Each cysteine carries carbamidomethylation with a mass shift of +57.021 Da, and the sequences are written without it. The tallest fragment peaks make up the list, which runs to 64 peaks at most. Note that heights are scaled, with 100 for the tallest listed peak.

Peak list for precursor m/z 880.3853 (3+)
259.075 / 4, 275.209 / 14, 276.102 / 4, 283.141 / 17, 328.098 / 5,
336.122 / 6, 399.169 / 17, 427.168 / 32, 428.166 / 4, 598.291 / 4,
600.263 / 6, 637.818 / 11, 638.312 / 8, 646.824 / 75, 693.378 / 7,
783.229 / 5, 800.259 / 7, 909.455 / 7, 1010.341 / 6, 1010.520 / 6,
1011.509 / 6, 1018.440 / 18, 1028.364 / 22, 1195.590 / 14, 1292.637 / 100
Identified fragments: 275.209 y2, 693.378 y6, 909.455 y8, 1010.520 y9, 1195.590 y11, 598.291 y11^2, 1292.637 y12, 646.824 y12^2, 276.102 b2, 800.259 b6, 1028.364 b8, 637.818 y12-H2O^2, 638.312 y12-NH3^2, 259.075 b2-NH3, 783.229 b6-NH3, 1010.341 b8-H2O, 283.141 int. PGQ, 336.122 int. DYG, 600.263 int. PGQTTD
Hits:
- QM(ox)S(ph)VEELDYGVPGQTTDTTTDKK 0.90
PTMs: oxidation on M2 and phosphorylation on S3 | Formula: C106H172N27O47PS | Calculated monoisotopic mass: 2638.1357 Da | Mass error: -0.6 ppm | Share of listed intensity explained: 80% | Bonds covered: 9 of 22 | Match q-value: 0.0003 | Neutral mass: 2638.134 Da | Stretches of unproven order: Q1-M2, S3-E6, L7-D8, Y9-V11, G13-Q14, T16-D17, T18-D21

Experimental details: The origin of the sample is Caenorhabditis elegans. Recorded for this sample: material: whole animals, neuronal proteins labelled by TurboID; genotype: pan-neuronal pkc-1(A160E) gain of function; pan-neuronal TurboID; time: young adult; extract: streptavidin-enriched proteins, phosphopeptides. Proteolytic enzyme: trypsin. Mass spectrometer Q Exactive HF, fragmentation HCD.